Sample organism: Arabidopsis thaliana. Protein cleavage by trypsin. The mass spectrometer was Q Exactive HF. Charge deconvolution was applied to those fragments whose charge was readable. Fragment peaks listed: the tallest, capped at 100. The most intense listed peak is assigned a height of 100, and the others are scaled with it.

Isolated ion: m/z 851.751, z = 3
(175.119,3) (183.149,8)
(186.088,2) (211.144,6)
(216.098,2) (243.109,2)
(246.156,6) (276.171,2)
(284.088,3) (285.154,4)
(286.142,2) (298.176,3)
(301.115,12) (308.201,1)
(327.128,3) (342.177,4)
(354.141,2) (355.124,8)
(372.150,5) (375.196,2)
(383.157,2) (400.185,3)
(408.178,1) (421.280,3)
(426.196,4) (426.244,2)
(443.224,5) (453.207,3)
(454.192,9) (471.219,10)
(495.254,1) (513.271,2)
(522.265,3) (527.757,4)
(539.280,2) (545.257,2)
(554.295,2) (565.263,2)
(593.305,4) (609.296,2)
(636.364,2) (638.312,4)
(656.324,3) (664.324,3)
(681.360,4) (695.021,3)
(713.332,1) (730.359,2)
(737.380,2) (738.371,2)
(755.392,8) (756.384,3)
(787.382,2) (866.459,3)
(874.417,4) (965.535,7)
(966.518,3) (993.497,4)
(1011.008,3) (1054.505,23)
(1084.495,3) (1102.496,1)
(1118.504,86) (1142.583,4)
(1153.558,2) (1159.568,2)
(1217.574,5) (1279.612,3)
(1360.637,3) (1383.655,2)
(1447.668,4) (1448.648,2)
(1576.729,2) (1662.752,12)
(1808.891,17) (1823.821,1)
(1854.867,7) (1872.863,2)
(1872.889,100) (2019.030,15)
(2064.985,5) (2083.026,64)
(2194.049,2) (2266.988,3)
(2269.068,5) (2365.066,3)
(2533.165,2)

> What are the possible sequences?
VANGEPLPLSQSE[Methyl]VPM[Oxidation]SGHAFEAR (0.90)

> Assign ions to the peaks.
1872.889 y17, 1118.504 y10, 2083.026 y19, 1054.505 y10-CH4SO, 1808.891 y17-CH4SO, 2019.030 y19-CH4SO, 1662.752 y15, 301.115 internal-NGE, 471.219 b5, 454.192 b5-NH3, 183.149 internal-PL-CO, 1854.867 y17-H2O, 211.144 internal-PL, 246.156 y2, 372.150 internal-ANGE, 443.224 a5, 1217.574 y11, 2269.068 y21, 2064.985 y19-H2O, 285.154 b3, 342.177 b4, 681.360 b7, 874.417 y8, 993.497 y18²⁺, 593.305 y5, 1447.668 y13, 522.265 y4, 664.324 b7-NH3, 656.324 internal-PLSQSE[Methyl], 1360.637 y12, 175.119 y1, 453.207 b5-H2O, 421.280 internal-PLPL, 298.176 internal-PLS, 787.382 y7, 1383.655 y13-CH4SO, 243.109 internal-ANG, 609.296 y11²⁺, 216.098 internal-SQ, 730.359 y6, 186.088 internal-AN, 375.196 y3, 2194.049 y20-H2O, 713.332 y6-NH3

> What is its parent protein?
Methylcrotonoyl-CoA carboxylase subunit alpha, mitochondrial (MCCA, Q42523), residues 352 to 375; the same sequence is also encoded elsewhere (other genes: 2).

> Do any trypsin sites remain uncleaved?
None.